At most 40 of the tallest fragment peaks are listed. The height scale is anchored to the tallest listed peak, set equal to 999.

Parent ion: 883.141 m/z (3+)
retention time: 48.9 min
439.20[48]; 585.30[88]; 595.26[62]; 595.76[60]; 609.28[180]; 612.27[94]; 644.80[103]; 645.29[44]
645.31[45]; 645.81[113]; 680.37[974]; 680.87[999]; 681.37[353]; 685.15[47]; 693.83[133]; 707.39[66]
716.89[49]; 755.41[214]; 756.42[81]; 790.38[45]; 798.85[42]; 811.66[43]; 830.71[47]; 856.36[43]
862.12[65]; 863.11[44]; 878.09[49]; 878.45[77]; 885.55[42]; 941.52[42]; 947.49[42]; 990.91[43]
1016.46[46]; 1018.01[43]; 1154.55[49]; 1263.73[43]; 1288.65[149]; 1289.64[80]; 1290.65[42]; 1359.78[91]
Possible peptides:
1) KEVVEAVSVM[+15.9949]EAPPM[+15.9949]IVVGLVGYAK (90%)
PTMs: oxidation on M10 and oxidation on M15
Neutral mass: 2646.401 Da
Residues whose order the peaks leave open: K1-E5, A6-V7, S8-V9, M10-E11, P14-V18, G19-K25
Matched peaks:
- y7, 707.39
- y13, 1359.78
- y13²⁺, 680.87
- y18²⁺, 947.49
- b5, 585.30
- b7, 755.41
- b9, 941.52
- b11²⁺, 609.28
- b12, 1288.65
- b12²⁺, 644.80
- b13²⁺, 693.83
- b4-NH3, 439.20
- b7+i, 756.42
- b12+i, 1289.64

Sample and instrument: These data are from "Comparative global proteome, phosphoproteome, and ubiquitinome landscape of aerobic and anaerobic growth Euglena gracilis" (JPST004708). The sample analysed here came from Euglena gracilis. Conditions of this sample: strain: NIES-48; material: cells; treatment: aerobic; medium: nitrogen-free modified Cramer-Myers medium pH 3.5; extract: K-epsilon-GG ubiquitin remnant peptide enrichment; method: timsTOF HT, 60 min gradient, DDA. The peptides result from digestion with trypsin. Fragment masses are of low resolution, good to about 0.5 m/z.